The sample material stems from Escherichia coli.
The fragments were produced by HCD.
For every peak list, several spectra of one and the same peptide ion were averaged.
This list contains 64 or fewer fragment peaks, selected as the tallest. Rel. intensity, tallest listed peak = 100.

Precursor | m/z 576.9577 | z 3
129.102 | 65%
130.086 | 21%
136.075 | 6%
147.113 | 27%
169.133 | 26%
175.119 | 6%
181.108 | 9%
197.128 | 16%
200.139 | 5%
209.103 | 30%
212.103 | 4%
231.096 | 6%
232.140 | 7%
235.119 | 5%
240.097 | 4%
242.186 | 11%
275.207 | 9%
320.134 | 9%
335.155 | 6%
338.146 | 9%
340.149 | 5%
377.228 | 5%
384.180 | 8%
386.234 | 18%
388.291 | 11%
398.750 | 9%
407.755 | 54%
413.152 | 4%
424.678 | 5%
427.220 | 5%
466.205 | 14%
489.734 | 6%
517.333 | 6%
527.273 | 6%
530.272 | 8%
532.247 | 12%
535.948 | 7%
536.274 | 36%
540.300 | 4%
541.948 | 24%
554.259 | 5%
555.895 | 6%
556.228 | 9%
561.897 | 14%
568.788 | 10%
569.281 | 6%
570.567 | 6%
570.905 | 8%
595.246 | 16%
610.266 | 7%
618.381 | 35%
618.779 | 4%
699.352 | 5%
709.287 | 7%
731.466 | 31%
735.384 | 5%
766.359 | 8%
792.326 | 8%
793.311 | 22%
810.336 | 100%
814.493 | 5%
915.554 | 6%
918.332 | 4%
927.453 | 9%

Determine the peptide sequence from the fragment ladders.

From precursor m/z 576.9577 and charge 3+, the neutral mass comes to 1727.851 Da.

Series: y; read from: C-terminus; start: water plus a proton (19.018):
y1 147.113: +128.095 = K
y2 275.207: +128.094 = K
y3 388.291: +113.084 = L/I
y4 517.333: +129.042 = E
y5 618.381: +101.048 = T
y6 731.466: +113.085 = L/I
From the last y ion to the whole peptide (MH+): 997.39 = an unread stretch

b series | from N-terminus | start H+ (1.007):
b2 209.103: +208.096 = possibly A + H (order not shown)
b3 338.146: +129.043 = E
b4 466.205: +128.059 = Q
b5 595.246: +129.041 = E
b6 709.287: +114.041 = N

Between the cleavages of b 709.287 and y 731.466, by the precursor mass: 289.11 = an unread stretch

These singly charged ions give only part of the sequence: [208.096 Da]EQEN[289.11 Da]LTELKK. Read L as L or I.

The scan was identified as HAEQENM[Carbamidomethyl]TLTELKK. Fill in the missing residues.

208.096 Da is HA, whose residues add up to 208.096.
289.11 Da is M[Carbamidomethyl]T, whose residues add up to 289.110.
The peptide's calculated mass is 1727.851 Da.

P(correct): 98%
Ion assignments: 147.113 is y1, 275.207 is y2, 388.291 is y3, 517.333 is y4, 618.381 is y5, 731.466 is y6, 209.103 is b2, 338.146 is b3, 466.205 is b4, 595.246 is b5, 709.287 is b6, 129.102 is y1-H2O, 130.086 is y1-NH3, 407.755 is y7-H2O^2, 320.134 is b3-H2O, 181.108 is a2